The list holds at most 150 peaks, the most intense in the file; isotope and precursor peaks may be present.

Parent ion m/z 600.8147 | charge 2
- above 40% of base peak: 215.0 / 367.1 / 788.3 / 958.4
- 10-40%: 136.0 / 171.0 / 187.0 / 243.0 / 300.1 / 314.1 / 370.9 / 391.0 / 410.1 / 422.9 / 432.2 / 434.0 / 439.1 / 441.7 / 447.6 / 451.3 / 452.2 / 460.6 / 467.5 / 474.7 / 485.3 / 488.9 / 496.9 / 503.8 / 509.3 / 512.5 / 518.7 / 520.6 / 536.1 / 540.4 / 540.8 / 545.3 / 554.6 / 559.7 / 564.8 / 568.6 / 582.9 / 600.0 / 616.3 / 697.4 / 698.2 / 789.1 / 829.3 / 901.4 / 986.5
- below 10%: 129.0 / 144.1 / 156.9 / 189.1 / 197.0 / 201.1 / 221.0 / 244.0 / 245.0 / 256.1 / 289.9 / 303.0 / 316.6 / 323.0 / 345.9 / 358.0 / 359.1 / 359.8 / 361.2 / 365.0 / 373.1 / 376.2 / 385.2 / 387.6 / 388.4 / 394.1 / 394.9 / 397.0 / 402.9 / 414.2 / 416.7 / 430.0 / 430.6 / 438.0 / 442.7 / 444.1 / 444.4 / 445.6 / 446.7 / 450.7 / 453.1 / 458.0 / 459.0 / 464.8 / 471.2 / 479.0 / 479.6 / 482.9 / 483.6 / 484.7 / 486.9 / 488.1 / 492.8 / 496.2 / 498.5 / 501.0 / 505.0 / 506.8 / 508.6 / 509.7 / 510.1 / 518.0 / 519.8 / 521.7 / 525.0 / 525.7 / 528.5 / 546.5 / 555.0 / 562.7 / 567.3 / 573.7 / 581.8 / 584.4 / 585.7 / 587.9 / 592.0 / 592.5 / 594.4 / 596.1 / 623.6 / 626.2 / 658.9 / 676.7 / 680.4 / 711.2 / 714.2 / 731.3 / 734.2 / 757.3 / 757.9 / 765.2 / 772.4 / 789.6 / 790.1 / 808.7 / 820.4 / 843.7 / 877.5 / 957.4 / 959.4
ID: EIGLGDAIEAGR
Confidence: near certain
Mods: none
Calculated mass: 1199.6146 Da
Share of listed intensity explained: 26%
Protein match: Alcohol dehydrogenase (H16_A3330, Q0K6H2)
Position in protein: 305-316
Taxon: Cupriavidus necator
Measured neutral mass: 1199.615 Da
Identified fragments:
215.0,a2
243.0,b2
300.1,b3
303.0,y3
385.2,a4
432.2,y4
451.3,y9^2
545.3,y5
592.0,p-18^2
616.3,y6
731.3,y7
788.3,y8
789.1,y8 iso1
901.4,y9
958.4,y10
959.4,y10 iso1

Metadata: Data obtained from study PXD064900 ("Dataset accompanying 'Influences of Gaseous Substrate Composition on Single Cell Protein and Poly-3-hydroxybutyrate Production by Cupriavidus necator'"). Sampled organism(s): Cupriavidus necator H16. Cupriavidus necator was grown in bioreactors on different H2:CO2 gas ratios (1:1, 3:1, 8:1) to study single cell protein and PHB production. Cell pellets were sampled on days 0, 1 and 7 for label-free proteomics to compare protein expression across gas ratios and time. The sample: strain: H16 (ATCC 17699); material: cell pellet; medium: defined minimal medium DSM 55 modified. The digestion used trypsin. Data acquired on Orbitrap Fusion Lumos. Low-resolution MS/MS; allow 0.5 m/z on fragment masses.